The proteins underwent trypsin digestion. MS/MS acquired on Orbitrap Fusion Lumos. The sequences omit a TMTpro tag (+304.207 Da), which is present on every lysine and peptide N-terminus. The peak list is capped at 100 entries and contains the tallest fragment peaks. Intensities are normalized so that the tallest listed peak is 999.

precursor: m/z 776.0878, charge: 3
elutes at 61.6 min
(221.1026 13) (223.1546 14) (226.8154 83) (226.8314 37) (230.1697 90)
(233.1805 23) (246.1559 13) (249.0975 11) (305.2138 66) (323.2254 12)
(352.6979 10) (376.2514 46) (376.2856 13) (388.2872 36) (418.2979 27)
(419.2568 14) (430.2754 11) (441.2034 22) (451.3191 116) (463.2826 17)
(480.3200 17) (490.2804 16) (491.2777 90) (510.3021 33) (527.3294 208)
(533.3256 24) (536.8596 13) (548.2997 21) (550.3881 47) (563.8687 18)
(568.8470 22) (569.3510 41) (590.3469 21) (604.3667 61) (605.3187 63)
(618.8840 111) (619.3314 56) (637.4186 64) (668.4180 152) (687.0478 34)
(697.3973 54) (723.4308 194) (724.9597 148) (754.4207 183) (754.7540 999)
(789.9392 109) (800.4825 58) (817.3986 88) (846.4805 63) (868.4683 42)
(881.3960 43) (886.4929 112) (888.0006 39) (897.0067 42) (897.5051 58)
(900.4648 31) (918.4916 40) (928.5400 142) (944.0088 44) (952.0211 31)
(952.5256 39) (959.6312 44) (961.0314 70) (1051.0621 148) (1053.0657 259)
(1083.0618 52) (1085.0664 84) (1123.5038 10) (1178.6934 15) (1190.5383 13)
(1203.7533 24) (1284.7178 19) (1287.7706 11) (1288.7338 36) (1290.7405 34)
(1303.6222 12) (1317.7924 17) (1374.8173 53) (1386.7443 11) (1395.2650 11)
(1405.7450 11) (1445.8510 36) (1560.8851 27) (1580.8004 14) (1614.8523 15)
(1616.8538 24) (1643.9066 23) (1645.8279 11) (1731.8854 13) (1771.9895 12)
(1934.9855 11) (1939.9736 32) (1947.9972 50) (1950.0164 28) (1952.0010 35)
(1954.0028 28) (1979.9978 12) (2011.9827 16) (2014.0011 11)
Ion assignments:
246.16 → y2
305.21 → cleaved tag
376.25 → b1
430.28 → y4
463.28 → a2
480.32 → y6++
491.28 → b2
510.30 → y5-NH3
527.33 → y5
536.86 → y7++
548.30 → b3
619.33 → b4
723.43 → y11++
754.75 → prec-CH4SO+++
817.40 → b6-CH4SO
881.40 → b6
886.49 → y15-CH4SO++
900.46 → b12++
918.49 → y15++
959.63 → y6
1123.50 → b9
1190.54 → b10-CH4SO
1203.75 → y8
1303.62 → b11-CH4SO
1317.79 → y9
1374.82 → y10
1445.85 → y11
1560.89 → y12
1950.02 → b14-H2O
Match: ADGAM[Oxidation]DAGNMLKPALAR [99%]
Modified residues: oxidation on M5; Elemental formula: C86[13C]14H170N24[15N]4O30S2; Calculated mass: 2325.2430 Da; Mass error: -0.6 ppm; Bond coverage: 14 of 16; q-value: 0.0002; Precursor neutral mass: 2325.242 Da
Apparently also in the isolation window: NADVAKGEAGGITQHIGAYSVK/4 at m/z 775.44, with y1 451.32, y2 550.39, b3 605.32, y3 637.42, y4 800.48, y6 928.54